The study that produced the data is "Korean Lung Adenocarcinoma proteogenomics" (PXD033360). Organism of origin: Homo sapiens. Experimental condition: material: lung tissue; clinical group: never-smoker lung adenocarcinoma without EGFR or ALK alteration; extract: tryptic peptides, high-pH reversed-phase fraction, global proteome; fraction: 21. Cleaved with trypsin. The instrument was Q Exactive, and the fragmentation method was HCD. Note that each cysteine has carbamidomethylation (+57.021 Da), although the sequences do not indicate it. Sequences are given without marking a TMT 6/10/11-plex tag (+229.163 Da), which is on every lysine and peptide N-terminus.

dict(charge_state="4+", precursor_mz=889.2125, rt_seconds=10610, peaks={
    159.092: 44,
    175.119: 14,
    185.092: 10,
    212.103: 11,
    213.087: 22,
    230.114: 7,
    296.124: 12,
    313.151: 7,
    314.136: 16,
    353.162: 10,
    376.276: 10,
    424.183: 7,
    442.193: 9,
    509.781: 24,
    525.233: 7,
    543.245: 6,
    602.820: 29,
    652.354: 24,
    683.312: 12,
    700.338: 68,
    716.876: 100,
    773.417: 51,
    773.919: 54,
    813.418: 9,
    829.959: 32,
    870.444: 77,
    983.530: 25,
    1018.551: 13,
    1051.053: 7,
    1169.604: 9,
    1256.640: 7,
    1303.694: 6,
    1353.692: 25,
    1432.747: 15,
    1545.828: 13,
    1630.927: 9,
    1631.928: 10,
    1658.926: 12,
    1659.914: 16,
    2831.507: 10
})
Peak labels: {"y1 +R": 175.119, "y6": 700.338, "y7 +L": 813.418, "y8 +G": 870.444, "y9 +L": 983.530, "y10 +W": 1169.604, "y11 +S": 1256.640, "y12 +P": 1353.692, "b6": 1018.551, "b6++": 509.781, "b7++ +W": 602.820, "b8 +V": 1303.694, "b8++": 652.354, "b9 +E": 1432.747, "b9++": 716.876, "b10 +L": 1545.828, "b10++": 773.417, "b11 +L": 1658.926, "b11++": 829.959, "y6-NH3": 683.312, "a11": 1630.927, "internal PS": 185.092, "internal PN": 212.103, "internal PD": 213.087, "internal TQ": 230.114, "internal PDT-H2O": 296.124, "internal PDT": 314.136, "internal PDTQ": 442.193, "internal PDTQT": 543.245, "immonium W": 159.092, "b10++ 13C": 773.919, "a11 13C": 1631.928}
Proposed sequence: REEFVQWVELLPDTQTPSWLGLPNNAER - firm
Modified residues: only the fixed ones
Monoisotopic mass: 3552.8204 Da
Share of listed intensity explained: 91%
Backbone bonds with an ion: 14 of 27
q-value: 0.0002
From protein: Cytoplasmic dynein 1 heavy chain 1 (DYNC1H1, Q14204)
Residues: 4302-4329
Observed mass: 3552.821 Da
Order not fixed by the main ion series: R1-Q6, P12-T16, P23-E27